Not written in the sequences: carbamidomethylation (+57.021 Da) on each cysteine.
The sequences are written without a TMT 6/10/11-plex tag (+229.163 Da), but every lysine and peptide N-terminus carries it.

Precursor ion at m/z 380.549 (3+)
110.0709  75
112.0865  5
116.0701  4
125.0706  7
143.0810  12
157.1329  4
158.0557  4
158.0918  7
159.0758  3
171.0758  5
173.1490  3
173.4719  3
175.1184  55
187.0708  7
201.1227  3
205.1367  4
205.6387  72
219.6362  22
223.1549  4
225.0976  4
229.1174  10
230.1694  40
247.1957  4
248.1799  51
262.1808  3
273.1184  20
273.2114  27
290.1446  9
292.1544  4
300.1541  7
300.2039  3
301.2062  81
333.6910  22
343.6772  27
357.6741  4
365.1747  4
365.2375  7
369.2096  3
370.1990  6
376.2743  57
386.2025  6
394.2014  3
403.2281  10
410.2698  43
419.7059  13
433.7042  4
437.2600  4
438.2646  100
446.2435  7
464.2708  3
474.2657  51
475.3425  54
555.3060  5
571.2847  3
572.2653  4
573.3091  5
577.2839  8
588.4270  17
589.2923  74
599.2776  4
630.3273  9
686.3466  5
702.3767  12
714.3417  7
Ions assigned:
  175.1184 y1
  290.1446 y2
  403.2281 y3
  474.2657 y4
  589.2923 y5
  702.3767 y6
  301.2062 b1
  438.2646 b2
  219.6362 b2^2
  333.6910 b4^2
  369.2096 b5^2
  158.0918 y1-NH3
  273.1184 y2-NH3
  386.2025 y3-NH3
  571.2847 y5-H2O
  572.2653 y5-NH3
  273.2114 a1
  410.2698 a2
  159.0758 int DA-CO
  187.0708 int DA
  201.1227 int ID-CO
  229.1174 int ID
  300.1541 int IDA
  110.0709 immonium H
  112.0865 immonium R-NH3
  230.1694 whole tag
Assignment: AHIDALDR 99%
Theoretical neutral mass: 1138.6298 Da | Backbone bonds with an ion: 7 of 7 | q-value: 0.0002 | From protein: Probable kinetochore protein NUF2 (CTHT_0036970, G0S7N6) | Protein positions: 289-296 | Species: Chaetomium thermophilum | Precursor neutral mass: 1138.625 Da | Order not shown by the fragments: none

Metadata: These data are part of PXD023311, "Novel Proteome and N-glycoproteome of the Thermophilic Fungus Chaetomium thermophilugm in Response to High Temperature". This sample is of Thermochaetoides thermophila origin. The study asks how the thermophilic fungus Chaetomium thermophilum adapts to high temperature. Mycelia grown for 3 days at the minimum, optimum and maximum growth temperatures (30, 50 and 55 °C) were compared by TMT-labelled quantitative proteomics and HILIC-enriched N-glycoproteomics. Conditions of this sample: strain: CGMCC 3.17990; material: mycelium; medium: CCM medium; time: 3 days growth; temperature: 30, 50 and 55 °C mixed in one TMT set; fraction: 9. Protease: trypsin. The fragmentation method was HCD, and the measurements were made on Q Exactive Plus.